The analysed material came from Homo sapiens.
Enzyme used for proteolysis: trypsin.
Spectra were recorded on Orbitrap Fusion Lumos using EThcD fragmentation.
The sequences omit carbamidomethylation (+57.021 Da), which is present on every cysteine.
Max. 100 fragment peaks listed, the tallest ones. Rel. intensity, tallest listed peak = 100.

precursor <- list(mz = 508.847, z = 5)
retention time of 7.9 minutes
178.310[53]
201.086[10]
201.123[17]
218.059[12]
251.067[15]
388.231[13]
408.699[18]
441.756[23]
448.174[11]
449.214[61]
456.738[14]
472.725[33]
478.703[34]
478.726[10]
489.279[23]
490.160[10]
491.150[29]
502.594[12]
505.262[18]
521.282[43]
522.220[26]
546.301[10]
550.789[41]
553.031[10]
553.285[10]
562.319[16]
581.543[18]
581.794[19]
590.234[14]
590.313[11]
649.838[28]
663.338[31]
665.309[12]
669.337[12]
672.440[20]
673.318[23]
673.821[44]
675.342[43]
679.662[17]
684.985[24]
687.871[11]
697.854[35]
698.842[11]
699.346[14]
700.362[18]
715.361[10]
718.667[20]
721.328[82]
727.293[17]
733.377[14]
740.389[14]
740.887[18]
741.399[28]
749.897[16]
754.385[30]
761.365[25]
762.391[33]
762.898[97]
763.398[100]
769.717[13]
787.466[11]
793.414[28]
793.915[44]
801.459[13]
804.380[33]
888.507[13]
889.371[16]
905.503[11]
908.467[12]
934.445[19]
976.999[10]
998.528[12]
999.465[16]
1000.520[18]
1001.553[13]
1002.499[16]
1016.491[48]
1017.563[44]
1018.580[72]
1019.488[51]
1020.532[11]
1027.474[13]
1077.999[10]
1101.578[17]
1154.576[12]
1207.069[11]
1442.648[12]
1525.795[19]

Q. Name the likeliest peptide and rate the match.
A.
#1 GCNPSGHTQSVTTPEPAKEGTKEK: 99%

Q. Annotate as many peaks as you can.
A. 218.059 b2, 388.231 z3, 478.703 c9^2, 489.279 z4, 522.220 c10^2, 546.301 z5, 550.789 z10^2, 562.319 y5, 590.234 c6, 649.838 z12^2, 675.342 z6, 684.985 c20^3, 699.346 z20^3, 700.362 z13^2, 718.667 c21^3, 721.328 c14^2, 727.293 c7, 749.897 z14^2, 761.365 c22^3, 769.717 z22^3, 793.414 z15^2, 793.915 z15^2+i, 804.380 c23^3, 1101.578 z10+1

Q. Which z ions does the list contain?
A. z3, z4, z5, z6, z10, z12, z13, z14, z15, z20 and z22.

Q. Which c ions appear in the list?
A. c6, c7, c9, c10, c14, c20, c21, c22 and c23.

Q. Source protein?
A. Breast carcinoma-amplified sequence 1 (BCAS1, O75363), residues 342 to 365.